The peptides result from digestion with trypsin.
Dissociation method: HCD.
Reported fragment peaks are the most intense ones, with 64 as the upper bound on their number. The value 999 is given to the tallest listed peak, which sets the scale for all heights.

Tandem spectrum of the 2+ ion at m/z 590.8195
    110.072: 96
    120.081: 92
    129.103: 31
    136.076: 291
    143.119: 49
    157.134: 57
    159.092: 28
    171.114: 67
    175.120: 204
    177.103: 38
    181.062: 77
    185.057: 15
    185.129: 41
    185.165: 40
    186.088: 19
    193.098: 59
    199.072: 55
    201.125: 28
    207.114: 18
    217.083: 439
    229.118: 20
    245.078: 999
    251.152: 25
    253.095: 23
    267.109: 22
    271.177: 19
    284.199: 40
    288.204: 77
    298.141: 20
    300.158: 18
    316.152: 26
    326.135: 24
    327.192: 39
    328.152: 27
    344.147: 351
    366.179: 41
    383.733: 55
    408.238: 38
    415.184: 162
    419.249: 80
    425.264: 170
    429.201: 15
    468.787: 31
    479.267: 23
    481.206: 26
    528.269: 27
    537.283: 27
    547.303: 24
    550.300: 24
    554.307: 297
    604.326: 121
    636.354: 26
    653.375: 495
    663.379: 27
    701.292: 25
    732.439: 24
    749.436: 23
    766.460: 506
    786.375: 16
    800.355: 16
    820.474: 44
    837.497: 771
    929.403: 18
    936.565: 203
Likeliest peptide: DEVALVEHLR (very high, 99%)
Mods: none; Formula: C51H85N15O17; Explained intensity: 83%; Cleavages seen: 8 of 9; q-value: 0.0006; Neutral mass: 1179.624 Da; Peptide ends: one end was not made by the enzyme; Order not shown by the fragments: D1-E2
Annotation: 110.072 is immonium H; 143.119 is internal VA-CO; 157.134 is internal AL-CO; 171.114 is internal VA; 175.120 is y1+; 185.129 is internal AL; 201.125 is internal EV-CO; 217.083 is a2+; 229.118 is internal EV; 245.078 is b2+; 251.152 is internal HL; 267.109 is internal EH; 271.177 is y2-NH3+; 284.199 is internal VAL; 288.204 is y2+; 300.158 is internal EVA; 316.152 is a3+; 326.135 is b3-H2O+; 327.192 is y5++; 344.147 is b3+; 366.179 is internal VEH; 383.733 is y6++; 408.238 is y3-NH3+; 415.184 is b4+; 419.249 is y7++; 425.264 is y3+; 468.787 is y8++; 528.269 is b5+; 537.283 is y4-NH3+; 554.307 is y4+; 636.354 is y5-NH3+; 653.375 is y5+; 749.436 is y6-NH3+; 766.460 is y6+; 820.474 is y7-NH3+; 837.497 is y7+; 936.565 is y8+